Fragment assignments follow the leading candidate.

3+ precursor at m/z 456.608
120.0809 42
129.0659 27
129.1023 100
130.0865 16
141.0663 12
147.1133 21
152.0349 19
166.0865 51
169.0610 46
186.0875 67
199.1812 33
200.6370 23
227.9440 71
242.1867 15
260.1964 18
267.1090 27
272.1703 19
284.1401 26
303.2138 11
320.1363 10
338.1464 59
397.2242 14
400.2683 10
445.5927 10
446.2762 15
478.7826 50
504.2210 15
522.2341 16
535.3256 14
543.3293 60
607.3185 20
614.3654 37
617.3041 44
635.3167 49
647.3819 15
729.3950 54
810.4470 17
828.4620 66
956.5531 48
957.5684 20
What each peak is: 147.1133 -> y1+ +K | 260.1964 -> y2+ +I | 446.2762 -> y3+ +W | 543.3293 -> y4+ +P | 272.1703 -> y4++ | 614.3654 -> y5+ +A | 729.3950 -> y6+ +D | 828.4620 -> y7+ +V | 956.5531 -> y8+ +K | 478.7826 -> y8++ | 535.3256 -> y9++ +I | 186.0875 -> b2+ +GQ | 129.1023 -> y1-H2O+ | 130.0865 -> y1-NH3+ | 242.1867 -> y2-H2O+ | 810.4470 -> y7-H2O+ | 647.3819 -> y11-NH3++ | 169.0610 -> b2-NH3+ | 284.1401 -> int. PW | 397.2242 -> int. PWI
Call: GQIIKVDAPWIK
Assignment confidence: 99%
Modified residues: none | Elemental formula: C65H106N16O16 | Theoretical neutral mass: 1366.7973 Da | Share of listed intensity explained: 56% | Bond coverage: 10 of 11 | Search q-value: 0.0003 | Protein's organism: Heterocephalus glaber | Residues whose order the peaks leave open: G1-Q2

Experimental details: The study covers Mus musculus and Heterocephalus glaber. Conditions of this sample: extract: in-gel tryptic digest. Digestion protease: trypsin. Setup: Orbitrap Exploris 480, HCD.